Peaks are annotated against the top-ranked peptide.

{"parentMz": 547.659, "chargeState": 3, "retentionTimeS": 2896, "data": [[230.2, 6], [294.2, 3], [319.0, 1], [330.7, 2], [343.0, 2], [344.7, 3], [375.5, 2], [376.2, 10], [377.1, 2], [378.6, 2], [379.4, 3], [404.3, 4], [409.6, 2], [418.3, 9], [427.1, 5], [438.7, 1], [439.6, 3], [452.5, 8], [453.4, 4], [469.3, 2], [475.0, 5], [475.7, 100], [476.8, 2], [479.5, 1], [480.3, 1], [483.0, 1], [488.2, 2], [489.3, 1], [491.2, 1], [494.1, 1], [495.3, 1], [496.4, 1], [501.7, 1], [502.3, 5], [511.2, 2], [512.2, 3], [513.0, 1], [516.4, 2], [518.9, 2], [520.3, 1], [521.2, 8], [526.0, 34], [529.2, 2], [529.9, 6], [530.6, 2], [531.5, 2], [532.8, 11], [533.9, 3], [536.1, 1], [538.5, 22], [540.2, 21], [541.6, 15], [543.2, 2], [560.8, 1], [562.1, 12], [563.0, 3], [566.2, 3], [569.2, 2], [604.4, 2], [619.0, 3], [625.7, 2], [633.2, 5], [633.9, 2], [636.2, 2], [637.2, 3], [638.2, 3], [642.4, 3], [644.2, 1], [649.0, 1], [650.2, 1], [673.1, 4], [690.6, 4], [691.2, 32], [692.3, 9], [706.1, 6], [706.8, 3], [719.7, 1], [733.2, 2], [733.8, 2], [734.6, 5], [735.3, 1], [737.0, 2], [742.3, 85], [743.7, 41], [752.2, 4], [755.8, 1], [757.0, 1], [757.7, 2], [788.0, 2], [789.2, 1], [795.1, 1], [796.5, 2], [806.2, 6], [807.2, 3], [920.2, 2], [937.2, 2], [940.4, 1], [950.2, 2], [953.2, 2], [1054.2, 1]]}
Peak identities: 376.2 = y1, 377.1 = y1 iso1, 418.3 = b3(2+), 475.7 = b4(2+), 540.2 = b5(2+), 541.6 = parent-H2O(3+), 562.1 = y2, 563.0 = y2 iso1, 633.2 = b6(2+), 691.2 = y3, 692.3 = y3 iso1, 806.2 = y4, 807.2 = y4 iso1, 953.2 = y5
Peptide call: (+229.16)-K(+229.16)TFDEWK(+229.16), 0.99
Elemental formula: C69[13C]12H124N13[15N]3O19

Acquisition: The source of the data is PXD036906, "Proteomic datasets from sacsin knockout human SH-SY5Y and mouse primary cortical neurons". Sampled organism(s): Mus musculus. Enzymatic digestion was performed using trypsin. Fragmentation mode: CID. Expect fragment mass errors of up to 0.5 m/z.